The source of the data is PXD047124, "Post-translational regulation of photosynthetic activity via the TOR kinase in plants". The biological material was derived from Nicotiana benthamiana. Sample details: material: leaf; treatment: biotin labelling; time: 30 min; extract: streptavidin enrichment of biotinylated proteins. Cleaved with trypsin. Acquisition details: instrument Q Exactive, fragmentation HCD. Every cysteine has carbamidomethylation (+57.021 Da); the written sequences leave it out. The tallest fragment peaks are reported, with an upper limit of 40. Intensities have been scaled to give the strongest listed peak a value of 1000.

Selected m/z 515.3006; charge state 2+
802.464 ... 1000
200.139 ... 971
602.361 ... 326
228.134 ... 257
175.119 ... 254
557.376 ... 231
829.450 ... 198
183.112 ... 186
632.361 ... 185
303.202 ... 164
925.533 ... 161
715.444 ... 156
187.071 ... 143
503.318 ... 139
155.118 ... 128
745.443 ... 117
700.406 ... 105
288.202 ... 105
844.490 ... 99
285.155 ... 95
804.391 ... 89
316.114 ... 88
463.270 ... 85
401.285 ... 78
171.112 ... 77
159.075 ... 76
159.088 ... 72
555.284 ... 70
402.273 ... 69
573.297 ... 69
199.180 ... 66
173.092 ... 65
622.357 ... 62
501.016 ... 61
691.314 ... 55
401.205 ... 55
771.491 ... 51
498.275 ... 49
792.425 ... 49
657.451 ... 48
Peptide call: NLGLETVGVK
Estimated probability: 0.99
Molecular formula: C45H80N12O15; Error: +0.0 ppm; Bonds covered: 6 of 9; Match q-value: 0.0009; Residues the ladder does not order: N1-L2, G8-K10
Assignments:
171.11 → int(LG)
200.14 → a2
228.13 → b2
285.16 → b3
303.20 → y3
401.21 → int(GLET)
402.27 → y4
503.32 → y5
632.36 → y6
745.44 → y7
802.46 → y8
Further peaks fit a co-eluting peptide: ADEISNIIR (2+, m/z 515.78): y1 175.12, b2 187.07, y2 288.20, b3 316.11, y3 401.29, y5 602.36, y6 715.44, y7 844.49